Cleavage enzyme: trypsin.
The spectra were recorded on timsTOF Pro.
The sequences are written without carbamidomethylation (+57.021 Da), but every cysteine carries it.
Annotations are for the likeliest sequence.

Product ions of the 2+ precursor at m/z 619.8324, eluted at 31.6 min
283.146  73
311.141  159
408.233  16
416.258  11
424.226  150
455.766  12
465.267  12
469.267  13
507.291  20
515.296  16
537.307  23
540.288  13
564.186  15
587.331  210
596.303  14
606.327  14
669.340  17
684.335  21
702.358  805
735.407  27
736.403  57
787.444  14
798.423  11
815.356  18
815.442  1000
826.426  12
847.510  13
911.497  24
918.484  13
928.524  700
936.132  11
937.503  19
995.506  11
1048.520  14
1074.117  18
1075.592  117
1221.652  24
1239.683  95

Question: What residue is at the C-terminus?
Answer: That is arginine (R).

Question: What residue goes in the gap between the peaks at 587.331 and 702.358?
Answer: A gap of 115.027 fits aspartate (D), residue mass 115.027.

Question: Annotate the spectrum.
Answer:
416.258 y3 +QLR
587.331 y5 +GN
702.358 y6 +D
815.442 y7 +L
928.524 y8 +L
1075.592 y9 +F
311.141 b2 +YF
424.226 b3 +L
537.307 b4 +L
798.423 y7-NH3
911.497 y8-NH3
455.766 y8-H2O 2+
283.146 a2

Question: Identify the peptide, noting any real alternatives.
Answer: YFLLDGNQLR
Assignment confidence: 99%

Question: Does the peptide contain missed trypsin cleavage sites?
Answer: There are none.

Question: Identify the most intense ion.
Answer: That's y7 at m/z 815.442, in other words the last 7 residues (LDGNQLR), charge 1+.

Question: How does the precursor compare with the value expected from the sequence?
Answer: A theoretical m/z of 619.8300 puts the error at +3.8 ppm.

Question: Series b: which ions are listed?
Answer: b2, b3 and b4.